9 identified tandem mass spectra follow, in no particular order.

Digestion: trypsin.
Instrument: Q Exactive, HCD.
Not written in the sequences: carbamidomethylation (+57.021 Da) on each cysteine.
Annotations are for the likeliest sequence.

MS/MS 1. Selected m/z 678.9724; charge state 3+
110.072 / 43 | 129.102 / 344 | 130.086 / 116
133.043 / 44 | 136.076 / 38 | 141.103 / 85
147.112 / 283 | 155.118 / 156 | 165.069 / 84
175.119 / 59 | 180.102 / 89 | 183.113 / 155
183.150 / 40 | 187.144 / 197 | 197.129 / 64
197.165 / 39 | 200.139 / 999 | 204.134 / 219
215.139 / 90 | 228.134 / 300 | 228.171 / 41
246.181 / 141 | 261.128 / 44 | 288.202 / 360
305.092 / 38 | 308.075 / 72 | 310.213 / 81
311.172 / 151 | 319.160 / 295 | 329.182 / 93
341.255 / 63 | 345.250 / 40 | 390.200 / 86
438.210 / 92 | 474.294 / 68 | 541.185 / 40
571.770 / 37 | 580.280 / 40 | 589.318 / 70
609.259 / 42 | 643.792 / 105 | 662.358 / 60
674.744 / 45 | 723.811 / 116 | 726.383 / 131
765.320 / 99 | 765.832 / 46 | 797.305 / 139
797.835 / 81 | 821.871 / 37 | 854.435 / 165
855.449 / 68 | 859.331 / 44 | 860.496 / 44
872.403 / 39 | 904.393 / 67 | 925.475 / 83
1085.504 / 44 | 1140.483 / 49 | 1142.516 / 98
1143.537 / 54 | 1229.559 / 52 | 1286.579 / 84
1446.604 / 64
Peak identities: 110.072 (imm. H), 129.102 (y1-18), 130.086 (y1-17), 133.043 (imm. C(cam)), 147.112 (y1), 187.144 (int. IT-28), 197.129 (int. IT-18), 200.139 (a2), 215.139 (int. IT), 228.134 (b2), 228.171 (y2-18), 246.181 (y2), 261.128 (int. LM(ox)), 305.092 (int. CGS), 308.075 (int. M(ox)C), 311.172 (b3-18), 329.182 (b3), 345.250 (y3), 390.200 (y7-18^2), 474.294 (y4), 571.770 (y11^2), 589.318 (y5), 643.792 (y13^2), 726.383 (y6), 854.435 (y8), 904.393 (y17^2), 925.475 (y9), 1085.504 (y10), 1142.516 (y11), 1229.559 (y12), 1286.579 (y13), 1446.604 (b14)
Candidate peptides:
#1 NITLM(ox)CGSGCAGAHDEVVK: confident
Formula: C81H135N25O30S3
Mass error: -0.7 ppm

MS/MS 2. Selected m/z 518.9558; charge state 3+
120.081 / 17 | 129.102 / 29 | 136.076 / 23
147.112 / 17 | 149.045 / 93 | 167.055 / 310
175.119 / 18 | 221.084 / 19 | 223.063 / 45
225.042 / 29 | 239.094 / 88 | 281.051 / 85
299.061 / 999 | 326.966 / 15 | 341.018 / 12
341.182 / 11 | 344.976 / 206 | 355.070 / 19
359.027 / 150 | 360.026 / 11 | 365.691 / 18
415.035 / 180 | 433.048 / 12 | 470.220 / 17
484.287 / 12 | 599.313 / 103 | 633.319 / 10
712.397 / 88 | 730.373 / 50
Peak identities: 129.102 (y1-18), 147.112 (y1), 365.691 (y6^2), 484.287 (b4), 599.313 (b5), 633.319 (y5), 712.397 (b6), 730.373 (y6)
Candidate peptides:
#1 DLRVDIIPDKENK: fairly confident
Formula: C67H115N19O23
Mass error: +2.7 ppm

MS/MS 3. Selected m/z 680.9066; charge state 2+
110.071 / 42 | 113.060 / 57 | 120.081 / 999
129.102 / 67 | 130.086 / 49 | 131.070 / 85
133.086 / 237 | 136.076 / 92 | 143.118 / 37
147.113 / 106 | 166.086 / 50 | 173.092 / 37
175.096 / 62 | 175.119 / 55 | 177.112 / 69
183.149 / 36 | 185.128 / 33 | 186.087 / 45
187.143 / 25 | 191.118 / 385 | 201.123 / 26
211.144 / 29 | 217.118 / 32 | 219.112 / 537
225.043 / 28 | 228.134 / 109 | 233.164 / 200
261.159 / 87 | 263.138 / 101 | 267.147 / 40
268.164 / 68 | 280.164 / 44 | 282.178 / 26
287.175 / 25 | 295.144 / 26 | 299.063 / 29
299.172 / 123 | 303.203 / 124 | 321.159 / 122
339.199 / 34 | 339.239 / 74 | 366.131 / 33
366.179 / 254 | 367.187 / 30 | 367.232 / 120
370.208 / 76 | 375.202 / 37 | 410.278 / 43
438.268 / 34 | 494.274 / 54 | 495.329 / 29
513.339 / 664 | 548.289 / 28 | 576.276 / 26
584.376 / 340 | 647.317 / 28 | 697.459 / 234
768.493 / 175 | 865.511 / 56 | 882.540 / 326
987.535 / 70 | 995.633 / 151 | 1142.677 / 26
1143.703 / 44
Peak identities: 120.081 (imm. F), 129.102 (y1-18), 130.086 (y1-17), 147.113 (y1), 183.149 (int. PL-28), 185.128 (int. AL), 186.087 (int. NA), 191.118 (a2), 211.144 (int. PL), 219.112 (b2), 228.134 (int. LN), 233.164 (int. FL-28), 261.159 (int. FL), 267.147 (int. FF-28), 268.164 (int. PLG), 282.178 (int. LAP), 295.144 (int. FF), 299.172 (int. LNA), 303.203 (y3), 366.179 (b3), 367.232 (int. PLGV), 370.208 (int. NALA), 375.202 (int. FLN), 513.339 (y5), 576.276 (b5-17), 584.376 (y6), 647.317 (b6-17), 697.459 (y7), 768.493 (y8), 865.511 (y9-17), 882.540 (y9)
Candidate peptides:
#1 AFFLNALAPLGVK: confident
Formula: C67H105N15O15
Mass error: +5.3 ppm

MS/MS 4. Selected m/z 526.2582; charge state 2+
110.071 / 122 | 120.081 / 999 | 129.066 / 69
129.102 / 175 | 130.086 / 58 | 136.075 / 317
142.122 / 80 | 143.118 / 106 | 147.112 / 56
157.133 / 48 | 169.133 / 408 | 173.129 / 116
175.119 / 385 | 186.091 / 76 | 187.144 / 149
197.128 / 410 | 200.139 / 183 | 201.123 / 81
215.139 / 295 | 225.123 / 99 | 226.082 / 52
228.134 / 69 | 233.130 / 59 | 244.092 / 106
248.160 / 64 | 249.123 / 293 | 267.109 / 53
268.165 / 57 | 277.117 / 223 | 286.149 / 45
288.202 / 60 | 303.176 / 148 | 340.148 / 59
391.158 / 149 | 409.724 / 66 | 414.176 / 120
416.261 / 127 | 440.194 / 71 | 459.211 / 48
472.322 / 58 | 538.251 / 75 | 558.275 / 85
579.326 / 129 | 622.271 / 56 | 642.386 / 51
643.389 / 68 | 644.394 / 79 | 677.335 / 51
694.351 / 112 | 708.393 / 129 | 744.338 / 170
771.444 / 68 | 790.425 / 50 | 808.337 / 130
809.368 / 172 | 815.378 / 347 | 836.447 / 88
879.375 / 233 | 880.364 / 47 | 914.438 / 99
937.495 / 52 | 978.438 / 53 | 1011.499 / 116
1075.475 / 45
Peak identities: 136.075 (imm. Y), 175.119 (y1), 215.139 (a2), 225.123 (b2-18), 286.149 (y2-17), 303.176 (y2), 340.148 (b3-18), 416.261 (y3), 579.326 (y4), 694.351 (y5), 809.368 (y6)
Candidate peptides:
#1 ELDDYLQR: confident
Formula: C45H70N12O17
Mass error: +3.5 ppm

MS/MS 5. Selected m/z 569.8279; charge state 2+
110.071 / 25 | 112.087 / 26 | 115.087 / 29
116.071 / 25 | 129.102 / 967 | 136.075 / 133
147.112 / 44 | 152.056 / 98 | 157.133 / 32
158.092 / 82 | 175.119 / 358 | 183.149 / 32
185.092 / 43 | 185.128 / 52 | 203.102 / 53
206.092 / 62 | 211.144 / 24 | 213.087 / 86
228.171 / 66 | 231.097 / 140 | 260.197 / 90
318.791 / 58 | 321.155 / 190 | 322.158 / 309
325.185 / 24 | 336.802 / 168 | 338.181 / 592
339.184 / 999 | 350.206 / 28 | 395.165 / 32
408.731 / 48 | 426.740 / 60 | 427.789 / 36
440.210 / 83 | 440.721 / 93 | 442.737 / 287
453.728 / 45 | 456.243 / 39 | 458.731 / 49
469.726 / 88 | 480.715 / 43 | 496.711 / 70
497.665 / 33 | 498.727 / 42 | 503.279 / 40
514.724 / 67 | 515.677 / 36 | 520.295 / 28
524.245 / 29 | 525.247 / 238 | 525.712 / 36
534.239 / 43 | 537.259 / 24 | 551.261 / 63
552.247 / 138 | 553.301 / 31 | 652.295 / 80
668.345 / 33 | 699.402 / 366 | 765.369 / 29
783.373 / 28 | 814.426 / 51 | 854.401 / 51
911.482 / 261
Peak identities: 129.102 (y1-18), 147.112 (y1), 211.144 (b2-17), 228.171 (b2), 260.197 (y2), 350.206 (y6^2), 456.243 (y8^2), 503.279 (y4), 520.295 (y9^2), 699.402 (y6), 814.426 (y7), 911.482 (y8)
Candidate peptides:
#1 VKPDPVQDIK: fairly confident
Formula: C51H87N13O16
Mass error: +1.6 ppm

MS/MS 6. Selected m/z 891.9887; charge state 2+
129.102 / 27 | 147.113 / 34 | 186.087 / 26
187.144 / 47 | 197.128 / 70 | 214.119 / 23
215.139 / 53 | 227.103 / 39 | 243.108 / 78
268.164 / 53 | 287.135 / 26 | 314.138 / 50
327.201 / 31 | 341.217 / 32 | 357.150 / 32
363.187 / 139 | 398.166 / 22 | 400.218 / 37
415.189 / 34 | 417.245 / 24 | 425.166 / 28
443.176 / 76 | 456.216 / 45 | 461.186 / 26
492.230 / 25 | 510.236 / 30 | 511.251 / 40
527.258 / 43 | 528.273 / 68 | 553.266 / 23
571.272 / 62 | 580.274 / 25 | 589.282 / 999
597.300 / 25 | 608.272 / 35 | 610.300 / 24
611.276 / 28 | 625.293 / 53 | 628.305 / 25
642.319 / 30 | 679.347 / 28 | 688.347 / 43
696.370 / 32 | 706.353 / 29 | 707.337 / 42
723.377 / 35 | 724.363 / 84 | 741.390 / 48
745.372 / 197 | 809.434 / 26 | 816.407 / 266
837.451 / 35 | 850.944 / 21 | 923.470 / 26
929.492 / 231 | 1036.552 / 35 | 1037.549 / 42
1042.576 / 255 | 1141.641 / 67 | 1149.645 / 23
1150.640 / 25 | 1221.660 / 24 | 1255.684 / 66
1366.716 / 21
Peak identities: 129.102 (y1-18), 147.113 (y1), 186.087 (int. AN), 187.144 (a2), 197.128 (b2-18), 214.119 (int. NV), 215.139 (b2), 227.103 (int. PE), 243.108 (int. NQ), 268.164 (b3-18), 287.135 (int. TAN), 327.201 (int. NVI), 341.217 (int. IAGV), 357.150 (int. NQN), 363.187 (y3), 400.218 (b4), 443.176 (int. PESE), 456.216 (int. NQNV), 492.230 (y4), 511.251 (b5-17), 528.273 (b5), 571.272 (y5-18), 589.282 (y5), 625.293 (b6-17), 642.319 (b6), 688.347 (y6), 723.377 (b7-18), 724.363 (b7-17), 741.390 (b7), 745.372 (y7), 816.407 (y8), 837.451 (b8-17), 929.492 (y9), 1042.576 (y10), 1141.641 (y11), 1255.684 (y12), 1366.716 (y13-17)
Candidate peptides:
#1 LTANQNVIIAGVPESEK: confident
Formula: C77H131N21O27
Mass error: +5.9 ppm

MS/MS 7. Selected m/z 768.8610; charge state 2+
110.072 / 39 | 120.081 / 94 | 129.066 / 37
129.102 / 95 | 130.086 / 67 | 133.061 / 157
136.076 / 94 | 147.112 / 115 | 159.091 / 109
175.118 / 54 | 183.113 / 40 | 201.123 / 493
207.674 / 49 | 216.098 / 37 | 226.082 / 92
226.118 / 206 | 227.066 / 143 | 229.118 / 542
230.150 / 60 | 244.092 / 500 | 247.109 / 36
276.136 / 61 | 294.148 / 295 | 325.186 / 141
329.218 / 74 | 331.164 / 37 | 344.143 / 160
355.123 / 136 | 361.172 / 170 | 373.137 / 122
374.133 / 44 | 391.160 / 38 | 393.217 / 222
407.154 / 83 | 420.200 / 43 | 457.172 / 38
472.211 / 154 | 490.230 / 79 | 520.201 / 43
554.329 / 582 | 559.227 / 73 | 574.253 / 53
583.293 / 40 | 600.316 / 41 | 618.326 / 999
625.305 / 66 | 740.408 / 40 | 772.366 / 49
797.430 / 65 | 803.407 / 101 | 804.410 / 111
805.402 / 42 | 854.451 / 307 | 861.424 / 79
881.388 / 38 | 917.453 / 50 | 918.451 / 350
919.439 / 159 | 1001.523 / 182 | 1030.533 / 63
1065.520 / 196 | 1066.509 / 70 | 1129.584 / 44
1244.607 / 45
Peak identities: 120.081 (imm. F), 129.102 (y1-18), 130.086 (y1-17), 147.112 (y1), 159.091 (imm. W), 201.123 (a2), 216.098 (int. DQ-28), 226.118 (int. PQ), 229.118 (b2), 230.150 (y2-64), 244.092 (int. DQ), 247.109 (int. VM(ox)), 276.136 (y2-18), 294.148 (y2), 325.186 (int. PQV), 329.218 (y3-64), 344.143 (b3), 355.123 (int. EDQ-18), 373.137 (int. EDQ), 391.160 (int. DQF), 393.217 (y3), 472.211 (b4), 520.201 (int. EDQF), 554.329 (y5-64), 618.326 (y5), 740.408 (y6-64), 797.430 (y7-64), 804.410 (y6), 854.451 (y8-64), 861.424 (y7), 918.451 (y8), 1001.523 (y9-64), 1065.520 (y9), 1129.584 (y10-64), 1244.607 (y11-64)
Candidate peptides:
#1 VEDQFGGWPQVM(ox)K: confident
Formula: C69H101N17O21S
Mass error: -0.3 ppm

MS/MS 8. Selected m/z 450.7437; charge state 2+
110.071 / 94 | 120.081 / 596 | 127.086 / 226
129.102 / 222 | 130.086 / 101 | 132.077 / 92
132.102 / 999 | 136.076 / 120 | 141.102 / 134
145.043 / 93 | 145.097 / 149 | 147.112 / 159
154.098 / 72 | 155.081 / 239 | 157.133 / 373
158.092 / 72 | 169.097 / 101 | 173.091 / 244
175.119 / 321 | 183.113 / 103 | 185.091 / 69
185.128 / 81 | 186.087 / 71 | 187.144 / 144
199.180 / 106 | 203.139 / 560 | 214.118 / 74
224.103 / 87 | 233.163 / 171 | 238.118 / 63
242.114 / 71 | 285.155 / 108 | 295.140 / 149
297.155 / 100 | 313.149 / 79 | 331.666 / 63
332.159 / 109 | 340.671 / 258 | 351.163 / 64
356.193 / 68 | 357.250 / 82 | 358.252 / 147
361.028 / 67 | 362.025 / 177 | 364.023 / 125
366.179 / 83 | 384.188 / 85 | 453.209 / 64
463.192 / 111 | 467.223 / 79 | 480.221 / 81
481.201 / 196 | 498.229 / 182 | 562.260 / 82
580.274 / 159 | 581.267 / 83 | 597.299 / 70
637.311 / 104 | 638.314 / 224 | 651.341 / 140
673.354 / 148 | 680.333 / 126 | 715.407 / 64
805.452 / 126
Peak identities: 127.086 (a2), 132.102 (y1), 155.081 (b2), 185.128 (y2-18), 203.139 (y2), 214.118 (a3), 224.103 (b3-18), 242.114 (b3), 285.155 (a4), 295.140 (b4-18), 313.149 (b4), 356.193 (a5), 366.179 (b5-18), 384.188 (b5), 480.221 (b6-18), 481.201 (b6-17), 498.229 (b6), 580.274 (b7-17), 597.299 (b7), 680.333 (b8-18)
Candidate peptides:
#1 GPSAANVTAI: confident
Formula: C38H65N11O14
Mass error: +1.8 ppm

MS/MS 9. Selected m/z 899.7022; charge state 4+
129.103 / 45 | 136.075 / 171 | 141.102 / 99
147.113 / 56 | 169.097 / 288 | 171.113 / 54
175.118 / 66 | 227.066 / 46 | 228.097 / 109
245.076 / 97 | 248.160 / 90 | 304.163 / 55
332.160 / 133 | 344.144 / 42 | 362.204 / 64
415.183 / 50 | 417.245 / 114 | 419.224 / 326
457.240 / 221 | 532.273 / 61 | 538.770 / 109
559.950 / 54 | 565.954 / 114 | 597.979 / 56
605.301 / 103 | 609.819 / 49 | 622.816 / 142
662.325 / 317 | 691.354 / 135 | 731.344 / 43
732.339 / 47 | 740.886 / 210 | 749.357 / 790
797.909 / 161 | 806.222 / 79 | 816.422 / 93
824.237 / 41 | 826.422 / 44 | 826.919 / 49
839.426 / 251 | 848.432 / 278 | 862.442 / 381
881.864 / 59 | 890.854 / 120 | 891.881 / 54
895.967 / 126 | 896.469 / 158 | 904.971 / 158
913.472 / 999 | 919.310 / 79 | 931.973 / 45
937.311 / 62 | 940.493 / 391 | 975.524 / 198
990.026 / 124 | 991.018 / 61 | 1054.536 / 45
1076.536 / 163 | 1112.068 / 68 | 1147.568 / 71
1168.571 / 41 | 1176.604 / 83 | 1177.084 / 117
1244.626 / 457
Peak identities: 136.075 (imm. Y), 169.097 (b2-17), 171.113 (int. VA), 175.118 (y1), 227.066 (int. ED-18), 245.076 (int. ED), 304.163 (y2), 332.160 (int. PAY), 344.144 (int. VED), 415.183 (int. AVED), 417.245 (y3), 457.240 (y8^2), 532.273 (y4), 538.770 (y9^2), 565.954 (b18^3), 609.819 (b14^2), 622.816 (y11^2), 691.354 (b15^2), 740.886 (b16^2), 797.909 (b17^2), 816.422 (y7), 839.426 (b18-18^2), 848.432 (b18^2), 895.967 (b19-18^2), 896.469 (b19-17^2), 904.971 (b19^2), 913.472 (y8), 931.973 (b20-17^2), 940.493 (b20^2), 990.026 (b21^2), 1054.536 (b22^2), 1076.536 (y9), 1112.068 (b23^2), 1147.568 (y10), 1244.626 (y11)
Candidate peptides:
#1 KGGVNVAAGAAAHNYVNTIAVEDEPAYPGNLDLER: confident
Formula: C156H243N45O53
Mass error: +2.6 ppm